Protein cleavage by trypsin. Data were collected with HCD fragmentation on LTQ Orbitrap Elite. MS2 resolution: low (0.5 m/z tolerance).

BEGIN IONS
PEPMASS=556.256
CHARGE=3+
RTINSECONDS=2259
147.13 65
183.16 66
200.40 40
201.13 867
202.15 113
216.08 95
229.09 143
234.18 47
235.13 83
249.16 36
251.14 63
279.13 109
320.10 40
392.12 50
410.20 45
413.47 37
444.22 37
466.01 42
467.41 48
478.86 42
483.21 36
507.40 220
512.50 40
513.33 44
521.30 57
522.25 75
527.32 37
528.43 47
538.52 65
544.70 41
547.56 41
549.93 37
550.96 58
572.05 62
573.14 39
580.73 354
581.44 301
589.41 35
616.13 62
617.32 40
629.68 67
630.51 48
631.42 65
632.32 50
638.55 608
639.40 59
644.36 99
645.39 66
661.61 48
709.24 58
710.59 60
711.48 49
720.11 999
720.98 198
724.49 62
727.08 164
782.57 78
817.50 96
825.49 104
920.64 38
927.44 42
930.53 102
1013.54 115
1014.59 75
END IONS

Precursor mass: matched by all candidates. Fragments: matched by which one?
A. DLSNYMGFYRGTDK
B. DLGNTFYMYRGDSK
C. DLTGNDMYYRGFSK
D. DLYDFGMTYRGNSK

Best fit: D
Matched b and y ions by option: 5 for A, 5 for B, 6 for C and 15 for D.

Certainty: secure
Peak assignments:
| m/z | ion |
|---|---|
| 147.13 | y1 |
| 201.13 | a2 |
| 229.09 | b2 |
| 234.18 | y2 |
| 478.86 | y8++ |
| 507.40 | y9++ or b4 |
| 580.73 | y10++ |
| 638.55 | y11++ |
| 720.11 | y12++ |
| 724.49 | y6 |
| 825.49 | y7 |
| 1013.54 | y9 |
| 1014.59 | y9 isotope |